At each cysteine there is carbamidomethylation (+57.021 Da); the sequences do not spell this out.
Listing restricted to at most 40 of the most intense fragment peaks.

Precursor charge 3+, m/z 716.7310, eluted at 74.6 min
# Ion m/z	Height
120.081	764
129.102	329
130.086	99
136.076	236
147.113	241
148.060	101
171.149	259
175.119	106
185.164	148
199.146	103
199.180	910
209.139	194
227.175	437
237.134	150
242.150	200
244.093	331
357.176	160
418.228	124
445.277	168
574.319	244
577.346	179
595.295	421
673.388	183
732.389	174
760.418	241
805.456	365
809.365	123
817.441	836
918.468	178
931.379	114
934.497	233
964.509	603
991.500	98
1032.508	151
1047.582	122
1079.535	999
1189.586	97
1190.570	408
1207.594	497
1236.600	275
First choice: HVAIVGPIADQIEPYLKER
ID confidence: probable, 90%
Modified residues: none
Molecular formula: C98H158N26O28
Theoretical neutral mass: 2147.1739 Da
Error: -1.3 ppm
Bond coverage: 6 of 18
Protein match: UDP-N-acetylmuramoylalanine--D-glutamate ligase (murD, H9UEN3)
Residues: 343-361
Organism: Fervidobacterium pennivorans
Neutral mass: 2147.171 Da
Fragment matches:
136.076 imm(Y)
175.119 y1
209.139 a2
237.134 b2
577.346 b6
805.456 y6
934.497 y7
1047.582 y8
Probably mixed in: ILQDFGSVENALK, charge 2, m/z 717.38; its peaks: y1 147.113, b2 227.175, y4 445.277, y5 574.319, y6 673.388, y7 760.418, y8 817.441, y9 964.509, y10 1079.535, y11 1207.594

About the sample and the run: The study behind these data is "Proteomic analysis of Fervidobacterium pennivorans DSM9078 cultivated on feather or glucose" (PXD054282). The sample material stems from Fervidobacterium pennivorans DSM 9078. Sample conditions: strain: DSM 9078; genome: CP003260. Protease for the digest: trypsin. Acquisition was done on Orbitrap Exploris 480.